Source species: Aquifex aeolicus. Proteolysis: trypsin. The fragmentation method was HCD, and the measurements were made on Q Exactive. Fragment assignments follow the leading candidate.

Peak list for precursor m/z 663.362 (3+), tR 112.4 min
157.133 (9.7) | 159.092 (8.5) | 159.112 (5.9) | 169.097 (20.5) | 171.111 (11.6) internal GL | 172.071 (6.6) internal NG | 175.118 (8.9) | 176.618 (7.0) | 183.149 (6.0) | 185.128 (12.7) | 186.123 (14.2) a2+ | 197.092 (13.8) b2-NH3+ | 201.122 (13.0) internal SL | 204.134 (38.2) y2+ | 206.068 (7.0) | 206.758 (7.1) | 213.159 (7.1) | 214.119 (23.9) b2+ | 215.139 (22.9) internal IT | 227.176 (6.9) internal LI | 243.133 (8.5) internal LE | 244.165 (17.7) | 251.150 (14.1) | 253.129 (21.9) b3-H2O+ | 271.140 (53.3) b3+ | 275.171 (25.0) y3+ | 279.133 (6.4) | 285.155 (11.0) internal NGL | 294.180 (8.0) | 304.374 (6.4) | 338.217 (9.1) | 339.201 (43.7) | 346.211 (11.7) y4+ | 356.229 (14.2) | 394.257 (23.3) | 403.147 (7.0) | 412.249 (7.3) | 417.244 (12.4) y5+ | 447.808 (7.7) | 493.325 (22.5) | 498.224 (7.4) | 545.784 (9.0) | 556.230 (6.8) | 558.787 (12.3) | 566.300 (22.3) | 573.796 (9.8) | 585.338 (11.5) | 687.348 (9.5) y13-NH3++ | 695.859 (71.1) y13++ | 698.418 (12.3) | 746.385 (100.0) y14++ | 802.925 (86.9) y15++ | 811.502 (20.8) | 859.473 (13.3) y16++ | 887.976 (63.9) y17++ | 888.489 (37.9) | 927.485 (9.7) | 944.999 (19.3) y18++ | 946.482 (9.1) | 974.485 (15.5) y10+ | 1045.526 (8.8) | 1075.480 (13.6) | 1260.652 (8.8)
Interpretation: VNGLITPYRPMSLEAAAGK (99%)
Chemical formula: C88H146N24O26S | Explained intensity: 58% | Protein's organism: Aquifex aeolicus | Residues whose order the peaks leave open: P7-R9, P10-E14, G18-K19